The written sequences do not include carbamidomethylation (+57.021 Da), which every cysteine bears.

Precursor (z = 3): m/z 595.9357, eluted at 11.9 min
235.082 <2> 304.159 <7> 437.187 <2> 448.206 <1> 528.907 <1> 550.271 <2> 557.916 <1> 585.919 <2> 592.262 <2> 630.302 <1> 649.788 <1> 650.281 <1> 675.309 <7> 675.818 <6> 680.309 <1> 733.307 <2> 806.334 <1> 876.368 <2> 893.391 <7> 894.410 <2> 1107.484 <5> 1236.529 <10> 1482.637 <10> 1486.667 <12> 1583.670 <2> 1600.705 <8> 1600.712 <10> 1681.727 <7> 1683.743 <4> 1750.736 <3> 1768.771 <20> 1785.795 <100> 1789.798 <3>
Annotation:
304.159	y2
893.391	y7
1107.484	y9
1236.529	y10
675.309	y11++
1486.667	y12
1600.712	y13
557.916	y14+++
437.187	b4
550.271	b5
1482.637	b13
806.334	b14++
1583.670	y13-NH3
733.307	b13-NH3++
1785.795	precursor
Peptide candidates:
1) NANHIEVDCSARDER	high
PTMs: only the fixed ones
Molecular formula: C69H112N26O28S
Monoisotopic mass: 1784.7860 Da
Precursor mass error: -0.4 ppm
Share of listed intensity explained: 73%
Cleavages seen: 9 of 14
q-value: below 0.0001
Measured neutral mass: 1784.785 Da
Order not fixed by the main ion series: V7-D8, C9-D13

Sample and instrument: Taxonomy: Flavobacterium johnsoniae. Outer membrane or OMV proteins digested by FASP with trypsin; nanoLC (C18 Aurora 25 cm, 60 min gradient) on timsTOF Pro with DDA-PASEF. Recorded for this sample: medium: CYE medium. Proteins were cut into peptides with trypsin. The data come from timsTOF Pro.